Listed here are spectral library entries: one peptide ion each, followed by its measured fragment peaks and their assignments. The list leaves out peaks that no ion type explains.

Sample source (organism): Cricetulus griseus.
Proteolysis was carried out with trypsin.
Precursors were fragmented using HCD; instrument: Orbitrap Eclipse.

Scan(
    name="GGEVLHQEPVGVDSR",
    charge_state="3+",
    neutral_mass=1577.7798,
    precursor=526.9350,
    mz=[169.13, 175.12, 187.07, 197.13, 229.12, 244.09, 251.15, 256.17, 262.15, 266.13, 315.17, 343.16, 350.22, 355.16, 365.20, 377.18, 379.21, 395.17, 425.71, 465.23, 465.72, 468.25, 474.23, 476.25, 478.28, 492.22, 508.25, 533.27, 562.28, 593.31, 618.82, 632.34, 668.36, 721.37, 723.87, 724.37, 729.39, 732.88, 822.41, 832.40, 850.41, 858.43, 969.47, 986.49, 1103.55],
    abundance=[11.1, 2.9, 3.6, 3.9, 2.6, 16.2, 8.1, 2.0, 51.8, 3.9, 3.5, 4.8, 3.1, 2.3, 13.5, 12.7, 3.4, 5.2, 4.8, 2.1, 2.2, 2.3, 15.4, 7.2, 2.4, 3.2, 5.7, 100.0, 12.6, 5.1, 7.3, 20.2, 7.2, 8.6, 2.0, 2.2, 34.3, 3.7, 3.0, 2.7, 37.5, 5.3, 2.4, 7.1, 2.2],
    assignment=["internal PV-CO", "y1", "internal GE", "internal PV", "internal EV", "b3", "internal LH", "internal VGV", "y2", "internal HQ", "a4", "b4", "internal VLH", "internal QEP", "y7++", "y3", "internal LHQ", "internal HQE", "b8++", "b9-H2O++", "b9-NH3++", "internal PVGVD", "b9++", "y4", "internal VLHQ", "internal HQEP", "internal LHQE", "y5", "y10++", "b6", "y11++", "y6", "y12++", "b7", "y13-H2O++", "y13-NH3++", "y7", "y13++", "a8", "b8-H2O", "b8", "y8", "y9-NH3", "y9", "b11"]
)
Reliability: high

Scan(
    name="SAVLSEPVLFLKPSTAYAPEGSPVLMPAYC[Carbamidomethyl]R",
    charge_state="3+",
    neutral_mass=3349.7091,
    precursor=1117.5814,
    mz=[159.08, 169.13, 175.12, 197.13, 199.11, 227.10, 258.14, 284.12, 310.21, 371.16, 371.23, 440.25, 457.28, 458.26, 553.78, 567.28, 569.29, 570.37, 587.30, 591.28, 649.28, 666.30, 698.46, 729.85, 738.85, 774.37, 774.87, 797.34, 910.43, 1009.50, 1043.57, 1098.04, 1098.54, 1106.55, 1156.66, 1193.58, 1228.11, 1250.60, 1379.64, 1382.71, 1476.70, 1490.75, 1710.79, 1803.98, 1875.02],
    abundance=[10.5, 9.3, 11.1, 10.9, 5.6, 11.9, 48.4, 8.6, 16.3, 19.8, 13.1, 5.8, 16.8, 5.9, 5.7, 4.8, 14.6, 13.1, 8.6, 8.3, 5.2, 81.6, 11.3, 7.2, 36.8, 6.9, 7.4, 28.0, 25.8, 7.8, 5.4, 7.6, 11.4, 86.6, 5.2, 13.4, 4.9, 29.6, 8.0, 25.9, 100.0, 11.6, 7.3, 5.3, 15.7],
    assignment=["b2", "internal PV-CO", "y1", "internal PV", "internal EP-CO", "internal EP", "b3", "internal PEG", "internal PVL", "internal PEGS", "b4", "b5-H2O", "internal PVLF", "b5", "y9++", "internal PEGSPV", "b6-H2O", "internal PVLFL", "b6", "internal PSTAYA", "y5-NH3", "y5", "internal PVLFLK", "y13-H2O++", "y13++", "y14++", "y14++ 13C", "y6", "y7", "y8", "b10", "y20++", "y20++ 13C", "y9", "b11", "y10", "y22++", "y11", "y12", "y25++", "y13", "y27++", "y15", "b17", "b18"]
)
Reliability: high